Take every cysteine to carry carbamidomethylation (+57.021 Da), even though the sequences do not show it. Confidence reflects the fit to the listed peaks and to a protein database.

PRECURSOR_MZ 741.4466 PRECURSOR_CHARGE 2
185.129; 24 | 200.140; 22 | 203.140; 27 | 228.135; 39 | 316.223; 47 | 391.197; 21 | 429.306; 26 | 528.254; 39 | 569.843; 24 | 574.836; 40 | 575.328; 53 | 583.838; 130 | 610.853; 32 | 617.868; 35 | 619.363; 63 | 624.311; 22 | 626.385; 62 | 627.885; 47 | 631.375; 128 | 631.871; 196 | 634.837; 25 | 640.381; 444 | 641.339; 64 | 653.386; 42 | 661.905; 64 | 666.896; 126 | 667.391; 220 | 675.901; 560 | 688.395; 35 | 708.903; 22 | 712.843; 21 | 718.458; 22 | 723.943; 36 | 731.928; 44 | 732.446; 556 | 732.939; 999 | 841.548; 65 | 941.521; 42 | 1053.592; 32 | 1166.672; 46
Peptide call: QVYHIGKQVLLAL
Reliability: 99%
PTMs: none | Molecular formula: C70H116N18O17 | Explained intensity: 89% | Bonds covered: 8 of 12
Peak assignments:
y2+ 203.14
y3+ 316.22
y4+ 429.31
y8+ 841.55
y11++ 627.89
b2+ 228.14
b3+ 391.20
b4+ 528.25
b5+ 641.34
b9+ 1053.59
b10+ 1166.67
b10++ 583.84
b11++ 640.38
b12++ 675.90
y2-H2O+ 185.13
y11-NH3++ 619.36
b5-NH3+ 624.31
b10-H2O++ 574.84
b10-NH3++ 575.33
b11-H2O++ 631.38
b11-NH3++ 631.87
b12-H2O++ 666.90
b12-NH3++ 667.39
a2+ 200.14
precursor-H2O++ 732.45
precursor-NH3++ 732.94

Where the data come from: Recorded for this sample: run type: standard. Fragmentation | HCD. Source: synthetic peptides.